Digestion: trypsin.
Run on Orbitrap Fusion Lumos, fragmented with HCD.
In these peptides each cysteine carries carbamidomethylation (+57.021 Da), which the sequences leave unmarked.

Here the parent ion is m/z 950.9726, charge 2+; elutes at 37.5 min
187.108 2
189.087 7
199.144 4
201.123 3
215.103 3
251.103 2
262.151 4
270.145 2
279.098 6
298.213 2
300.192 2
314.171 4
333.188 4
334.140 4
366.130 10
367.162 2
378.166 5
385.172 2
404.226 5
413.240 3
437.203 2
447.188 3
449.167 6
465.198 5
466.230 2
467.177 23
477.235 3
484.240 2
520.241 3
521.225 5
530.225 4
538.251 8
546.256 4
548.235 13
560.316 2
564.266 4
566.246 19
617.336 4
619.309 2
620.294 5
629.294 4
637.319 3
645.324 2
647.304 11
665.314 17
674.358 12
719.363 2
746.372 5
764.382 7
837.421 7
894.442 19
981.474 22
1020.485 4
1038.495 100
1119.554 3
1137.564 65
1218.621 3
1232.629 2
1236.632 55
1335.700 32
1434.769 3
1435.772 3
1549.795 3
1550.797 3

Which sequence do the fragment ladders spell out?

The precursor at m/z 950.9726 with charge 2+ has a neutral mass of 1899.931 Da.

Beginning at water plus a proton (19.018), read the y ions from the C-terminus:
y2 262.151: +243.133 = a gap (could be D + K, or R + S, in either order)
y3 333.188: +71.037 = A
y4 404.226: +71.038 = A
y 560.316: +156.090 = a gap (could be R, or G + V, in either order)
y 617.336: +57.020 = G
y 674.358: +57.022 = G
y 837.421: +163.063 = Y
y 894.442: +57.021 = G
y 981.474: +87.032 = S
y 1038.495: +57.021 = G
y 1137.564: +99.069 = V
y 1236.632: +99.068 = V
y 1335.700: +99.068 = V
y 1434.769: +99.069 = V
y 1549.795: +115.026 = D
Final y -> MH+: 351.14 = a gap, left open

The b ladder begins at 1.007 (a proton) and is read from the N-terminus:
b2 189.087: +188.080 = a gap (could be G + M, or S + T, in either order)
b4 467.177: +278.090 = a gap (could be D + Y, or F + M, or M + M(+15.99), in either order)
b5 566.246: +99.069 = V
b6 665.314: +99.068 = V
b7 764.382: +99.068 = V

The complement of y 1549.795 lies 163.06 from b 189.087: Y

Sequence with mass gaps: {188.080}YDVVVVGSGYGG{156.090}AA{243.133}.

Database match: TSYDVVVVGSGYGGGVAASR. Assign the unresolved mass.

188.080: TS, 188.080 by calculation
156.090: GV, 156.090 by calculation
243.133: SR, 243.133 by calculation
The peptide's calculated mass is 1899.933 Da.

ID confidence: very high, 99%
Ion assignments: y2 = 262.15, y3 = 333.19, y4 = 404.23, y6 = 560.32, y7 = 617.34, y8 = 674.36, y9 = 837.42, y10 = 894.44, y11 = 981.47, y12 = 1038.50, y13 = 1137.56, y14 = 1236.63, y15 = 1335.70, y16 = 1434.77, y17 = 1549.80, b2 = 189.09, b4 = 467.18, b5 = 566.25, b6 = 665.31, b7 = 764.38, y12-H2O = 1020.49, y13-H2O = 1119.55, y14-H2O = 1218.62, b3-H2O = 334.14, b4-H2O = 449.17, b5-H2O = 548.24, b6-H2O = 647.30, b7-H2O = 746.37, a5 = 538.25, a6 = 637.32, internal DV-CO = 187.11, internal VV = 199.14, internal DV = 215.10, internal SY = 251.10, internal YD = 279.10, internal VVV = 298.21, internal DVV = 314.17, internal SYD = 366.13, internal YDV = 378.17, internal DVVV = 413.24, internal SYDV = 465.20, internal YDVV = 477.24, y16 13C = 1435.77, y17 13C = 1550.80